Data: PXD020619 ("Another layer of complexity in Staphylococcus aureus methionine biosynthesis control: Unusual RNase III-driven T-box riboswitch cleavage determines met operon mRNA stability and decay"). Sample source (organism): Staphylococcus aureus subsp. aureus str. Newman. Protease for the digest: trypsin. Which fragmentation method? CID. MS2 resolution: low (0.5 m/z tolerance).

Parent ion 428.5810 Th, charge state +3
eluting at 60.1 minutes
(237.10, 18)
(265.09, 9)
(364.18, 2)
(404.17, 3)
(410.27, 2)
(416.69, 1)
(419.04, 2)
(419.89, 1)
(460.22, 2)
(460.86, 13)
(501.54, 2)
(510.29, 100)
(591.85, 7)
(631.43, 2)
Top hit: TYVIMGIANK[Label:13C(6)15N(2)]R[Label:13C(6)15N(4)]
Confidence: 0.90
Next best: none found
Mods: a heavy SILAC label on K10 and a heavy SILAC label on R11; Chemical formula: C44[13C]12H96N10[15N]6O15S; Calculated monoisotopic mass: 1282.7186 Da; Mass error: +2.0 ppm; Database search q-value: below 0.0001; Protein's organism: Staphylococcus aureus; Residues whose order the peaks leave open: M5-R11
Peak labels: a2 at 237.10; b2 at 265.09; y7²⁺ at 404.17; y8²⁺ at 460.86; y9²⁺ at 510.29; y10²⁺ at 591.85